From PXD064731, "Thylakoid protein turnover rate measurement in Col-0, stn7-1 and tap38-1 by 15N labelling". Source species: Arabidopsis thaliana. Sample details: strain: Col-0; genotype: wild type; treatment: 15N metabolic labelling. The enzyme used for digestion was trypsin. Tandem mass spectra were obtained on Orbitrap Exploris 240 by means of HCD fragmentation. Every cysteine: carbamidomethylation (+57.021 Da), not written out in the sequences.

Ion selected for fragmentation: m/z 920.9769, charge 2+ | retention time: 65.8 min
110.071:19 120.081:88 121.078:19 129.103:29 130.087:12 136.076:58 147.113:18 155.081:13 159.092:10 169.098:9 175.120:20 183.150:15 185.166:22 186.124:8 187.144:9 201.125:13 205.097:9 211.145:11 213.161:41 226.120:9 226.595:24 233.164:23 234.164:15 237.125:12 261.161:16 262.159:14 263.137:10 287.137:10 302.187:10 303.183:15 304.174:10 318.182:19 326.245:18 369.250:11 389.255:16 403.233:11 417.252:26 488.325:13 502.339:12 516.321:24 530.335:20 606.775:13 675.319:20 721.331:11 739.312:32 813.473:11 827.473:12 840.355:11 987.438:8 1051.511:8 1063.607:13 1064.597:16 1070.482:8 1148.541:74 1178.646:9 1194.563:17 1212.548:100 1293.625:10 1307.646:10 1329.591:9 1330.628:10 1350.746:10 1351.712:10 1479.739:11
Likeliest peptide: VILFGVPGAFTPTCSM(ox)K
Match confidence: 99%
Modified residues: oxidation on M16
Formula: C84H133N19O23S2
Calculated monoisotopic mass: 1839.9263 Da
Precursor mass error: +7.0 ppm
Bonds covered: 8 of 16
Order not fixed by the main ion series: V1-I2, F4-G5, P7-A9, P12-M16
Peak identities: {"120.081": "immonium F", "129.103": "y1-H2O", "130.087": "y1-NH3", "147.113": "y1", "185.166": "a2", "213.161": "b2", "226.120": "internal-PGA", "318.182": "internal-LFG", "326.245": "b3", "417.252": "internal-LFGV", "502.339": "a5", "530.335": "b5", "606.775": "y11²⁺", "675.319": "y6-CH4SO", "739.312": "y6", "840.355": "y7", "987.438": "y8", "1148.541": "y11-CH4SO", "1212.548": "y11"}